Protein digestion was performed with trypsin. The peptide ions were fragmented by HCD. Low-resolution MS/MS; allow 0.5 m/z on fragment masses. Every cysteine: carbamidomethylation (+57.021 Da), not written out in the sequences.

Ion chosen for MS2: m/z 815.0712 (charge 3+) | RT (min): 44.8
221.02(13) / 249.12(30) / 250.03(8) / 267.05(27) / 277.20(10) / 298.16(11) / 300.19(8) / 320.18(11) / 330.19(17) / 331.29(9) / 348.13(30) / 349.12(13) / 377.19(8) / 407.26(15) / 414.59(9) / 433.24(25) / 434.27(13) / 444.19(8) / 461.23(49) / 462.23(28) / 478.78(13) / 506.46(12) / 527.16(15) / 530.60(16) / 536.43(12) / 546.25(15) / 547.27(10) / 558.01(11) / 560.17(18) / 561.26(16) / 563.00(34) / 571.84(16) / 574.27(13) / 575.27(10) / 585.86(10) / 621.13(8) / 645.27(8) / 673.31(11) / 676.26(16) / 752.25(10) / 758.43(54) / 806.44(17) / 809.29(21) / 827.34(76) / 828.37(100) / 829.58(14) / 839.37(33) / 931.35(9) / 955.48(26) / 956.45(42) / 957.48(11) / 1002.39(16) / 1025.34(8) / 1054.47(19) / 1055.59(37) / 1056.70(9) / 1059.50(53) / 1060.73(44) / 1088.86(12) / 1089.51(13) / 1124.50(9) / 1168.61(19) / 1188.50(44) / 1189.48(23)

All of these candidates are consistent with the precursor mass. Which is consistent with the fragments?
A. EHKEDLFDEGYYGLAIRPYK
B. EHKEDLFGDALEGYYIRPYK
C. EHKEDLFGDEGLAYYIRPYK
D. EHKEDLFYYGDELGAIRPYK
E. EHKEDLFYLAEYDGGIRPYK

EHKEDLFGDALEGYYIRPYK, candidate B.

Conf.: 0.99
Assignments: 1059.50 is y8+, 1188.50 is y9+, 956.45 is b8+, 839.37 is y6+, 249.12 is b2-H2O+, 267.05 is b2+, 1189.48 is y9+ 13C, 809.29 is precursor-H2O+++, 1002.39 is y7+, 676.26 is y5+, 571.84 is b10++, 546.25 is y4-NH3+, 407.26 is y3+, 478.78 is b8++, 1089.51 is y18++, 536.43 is b9++, 957.48 is b8+ 13C, 320.18 is b5++, 752.25 is b6+, 621.13 is b5-H2O+